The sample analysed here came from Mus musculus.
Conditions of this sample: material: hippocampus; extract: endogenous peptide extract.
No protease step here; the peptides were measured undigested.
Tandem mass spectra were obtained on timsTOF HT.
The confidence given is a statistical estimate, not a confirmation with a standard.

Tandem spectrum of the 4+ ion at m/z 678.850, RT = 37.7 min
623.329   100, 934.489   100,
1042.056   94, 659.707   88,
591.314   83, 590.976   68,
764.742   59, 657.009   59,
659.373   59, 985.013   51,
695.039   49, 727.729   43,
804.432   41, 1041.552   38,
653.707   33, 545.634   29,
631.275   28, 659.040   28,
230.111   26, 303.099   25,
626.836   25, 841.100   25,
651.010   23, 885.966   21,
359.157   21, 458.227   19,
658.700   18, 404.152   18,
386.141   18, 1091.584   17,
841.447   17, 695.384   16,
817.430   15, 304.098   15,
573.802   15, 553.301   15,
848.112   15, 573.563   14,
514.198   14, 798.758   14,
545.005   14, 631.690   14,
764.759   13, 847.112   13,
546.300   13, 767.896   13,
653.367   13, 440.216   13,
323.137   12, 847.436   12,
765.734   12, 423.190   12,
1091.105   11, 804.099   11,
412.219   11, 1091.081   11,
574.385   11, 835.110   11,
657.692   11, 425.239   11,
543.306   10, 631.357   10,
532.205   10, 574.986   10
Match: [Acetyl]-METQVLTPHVYWAQRHRELYL
Match confidence: secure, 99%
Share of listed intensity explained: 46%
Bond coverage: 10 of 20
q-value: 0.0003
Taxon: Mus musculus
Observed mass: 2711.371 Da
Peak labels: b2 (303.099); int ETQ (359.157); b3-H2O (386.141); b3 (404.152); int ETQV (458.227); b4-H2O (514.198); b4 (532.205); y13^3+ (590.976); y13^3+ iso1 (591.314); y14^3+ (623.329); b5 (631.275); y15^3+ (657.009); y17^3+ (727.729); y11^2+ (767.896); y19^3+ (804.099); y12^2+ (817.430); y20^3+ (847.112); y13^2+ (885.966); y14^2+ (934.489); y15^2+ (985.013); y16^2+ (1041.552); y17^2+ (1091.081); y17^2+ iso1 (1091.584)